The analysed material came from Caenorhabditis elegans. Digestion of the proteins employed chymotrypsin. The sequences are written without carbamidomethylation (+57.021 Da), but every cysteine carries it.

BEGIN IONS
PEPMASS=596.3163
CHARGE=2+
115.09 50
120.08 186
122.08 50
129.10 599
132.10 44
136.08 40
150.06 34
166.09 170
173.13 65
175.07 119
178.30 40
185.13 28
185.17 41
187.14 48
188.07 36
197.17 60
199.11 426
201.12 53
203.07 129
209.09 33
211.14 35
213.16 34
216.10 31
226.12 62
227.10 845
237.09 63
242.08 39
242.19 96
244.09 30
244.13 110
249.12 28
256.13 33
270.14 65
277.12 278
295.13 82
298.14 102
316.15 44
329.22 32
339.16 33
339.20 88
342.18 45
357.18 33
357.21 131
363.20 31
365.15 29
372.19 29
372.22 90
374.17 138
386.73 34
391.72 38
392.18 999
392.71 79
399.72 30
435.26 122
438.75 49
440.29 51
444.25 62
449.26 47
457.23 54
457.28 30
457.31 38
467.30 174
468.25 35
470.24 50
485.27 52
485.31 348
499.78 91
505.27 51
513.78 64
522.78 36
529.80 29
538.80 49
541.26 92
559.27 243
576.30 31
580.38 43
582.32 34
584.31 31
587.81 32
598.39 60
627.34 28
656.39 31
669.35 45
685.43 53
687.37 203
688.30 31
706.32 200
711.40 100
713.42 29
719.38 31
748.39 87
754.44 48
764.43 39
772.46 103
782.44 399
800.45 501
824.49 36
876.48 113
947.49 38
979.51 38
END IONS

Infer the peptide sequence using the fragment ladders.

For the precursor at m/z 596.3163 in charge state 2+, the neutral mass is 1190.618 Da.

y series | from C-terminus | start H2O + H+ (19.018):
y1 166.09: +147.07 = F
y2 295.13: +129.04 = E
y3 392.18: +97.05 = P
y4 505.27: +113.09 = L/I
y6 748.39: +243.12 = a gap that fits D + K, or G + W, or R + S (order open)
y7 876.48: +128.09 = K
The whole peptide (MH+) lies 315.15 above the last y ion, matching an unread stretch

b ladder as read from the N-terminus, with a proton (1.007) as the base:
b2 203.07: +202.06 = a gap that fits A + M, or D + S (order open)
b3 316.15: +113.08 = L/I
b4 444.25: +128.10 = K
b5 559.27: +115.02 = D
b6 687.37: +128.10 = K
b7 800.45: +113.08 = L/I
The last b ion falls 373.16 short of MH+ minus water, which corresponds to an unread stretch

Putting the steps together: (202.06 Da)LKDKLPEF. This is not a full sequence. Each L may be isoleucine.

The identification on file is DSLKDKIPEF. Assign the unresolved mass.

The gap of 202.06 is DS, calculated 202.059.
The whole peptide comes to 1190.618 Da, against 1190.618 measured.

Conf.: 0.99
Assignments: 120.08 [imm. F]; 166.09 [y1]; 173.13 [internal SL-CO]; 175.07 [a2]; 199.11 [internal PE-CO]; 201.12 [internal SL]; 203.07 [b2]; 209.09 [internal PE-H2O]; 211.14 [internal IP]; 227.10 [internal PE]; 242.19 [internal LK]; 244.13 [internal KD]; 277.12 [y2-H2O]; 295.13 [y2]; 298.14 [b3-H2O]; 316.15 [b3]; 329.22 [internal SLK]; 357.21 [internal LKD]; 372.22 [internal KDK]; 374.17 [y3-H2O]; 391.72 [b7-H2O(2+)]; 392.18 [y3]; 438.75 [y7(2+)]; 444.25 [b4]; 449.26 [b8(2+)]; 485.31 [internal LKDK]; 505.27 [y4]; 513.78 [b9(2+)]; 529.80 [y9-H2O(2+)]; 538.80 [y9(2+)]; 541.26 [b5-H2O]; 559.27 [b5]; 669.35 [b6-H2O]; 687.37 [b6]; 748.39 [y6]; 772.46 [a7]; 782.44 [b7-H2O]; 800.45 [b7]; 876.48 [y7]